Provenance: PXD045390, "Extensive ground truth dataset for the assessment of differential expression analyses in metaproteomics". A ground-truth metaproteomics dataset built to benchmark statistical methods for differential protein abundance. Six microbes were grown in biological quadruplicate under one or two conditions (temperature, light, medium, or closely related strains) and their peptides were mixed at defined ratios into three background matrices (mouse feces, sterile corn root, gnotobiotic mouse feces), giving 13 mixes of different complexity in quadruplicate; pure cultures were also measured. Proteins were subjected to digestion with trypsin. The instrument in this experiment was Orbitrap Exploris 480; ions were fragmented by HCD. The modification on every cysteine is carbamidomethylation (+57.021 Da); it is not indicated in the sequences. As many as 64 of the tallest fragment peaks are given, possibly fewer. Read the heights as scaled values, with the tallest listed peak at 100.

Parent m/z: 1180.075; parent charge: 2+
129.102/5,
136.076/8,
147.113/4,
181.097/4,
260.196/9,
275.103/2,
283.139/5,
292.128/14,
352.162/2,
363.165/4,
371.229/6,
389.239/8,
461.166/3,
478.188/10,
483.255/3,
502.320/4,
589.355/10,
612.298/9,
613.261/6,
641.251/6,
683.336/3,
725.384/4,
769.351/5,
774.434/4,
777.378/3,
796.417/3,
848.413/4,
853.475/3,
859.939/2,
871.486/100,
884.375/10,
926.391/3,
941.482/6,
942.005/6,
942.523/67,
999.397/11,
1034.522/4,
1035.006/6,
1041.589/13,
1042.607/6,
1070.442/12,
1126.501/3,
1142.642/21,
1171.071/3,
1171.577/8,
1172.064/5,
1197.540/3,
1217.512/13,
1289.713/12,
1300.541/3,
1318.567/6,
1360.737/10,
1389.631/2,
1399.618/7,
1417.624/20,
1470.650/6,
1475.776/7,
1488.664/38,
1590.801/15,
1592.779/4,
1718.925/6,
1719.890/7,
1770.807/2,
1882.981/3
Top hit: YQADYKDDAFTVAPGQSIELK
Estimated probability: 65%
Other candidates: YQADYKDDAFTVAPGQSLELK (prob. 30%)
Observed mass: 2358.135 Da
Peaks accounted for, assuming the first: 147.113 [y1]; 260.196 [y2]; 389.239 [y3]; 502.320 [y4]; 589.355 [y5]; 774.434 [y7]; 871.486 [y8]; 942.523 [y9]; 1041.589 [y10]; 1142.642 [y11]; 1289.713 [y12]; 1360.737 [y13]; 1475.776 [y14]; 1590.801 [y15]; 859.939 [y16 2+]; 941.482 [y17 2+]; 1034.522 [y19 2+]; 292.128 [b2]; 363.165 [b3]; 478.188 [b4]; 641.251 [b5]; 769.351 [b6]; 884.375 [b7]; 999.397 [b8]; 1070.442 [b9]; 1217.512 [b10]; 1318.567 [b11]; 1417.624 [b12]; 1488.664 [b13]; 1770.807 [b16]; 129.102 [y1-H2O]; 371.229 [y3-H2O]; 853.475 [y8-H2O]; 275.103 [b2-NH3]; 461.166 [b4-NH3]; 1300.541 [b11-H2O]; 1399.618 [b12-H2O]; 1470.650 [b13-H2O]; 613.261 [a5]; 1389.631 [a12]; 1171.071 [precursor-H2O 2+]; 283.139 [PGQ internal]; 483.255 [PGQSI internal]; 612.298 [PGQSIE internal]; 136.076 [Imm-Y]; 1171.577 [precursor-H2O 2+ 13C]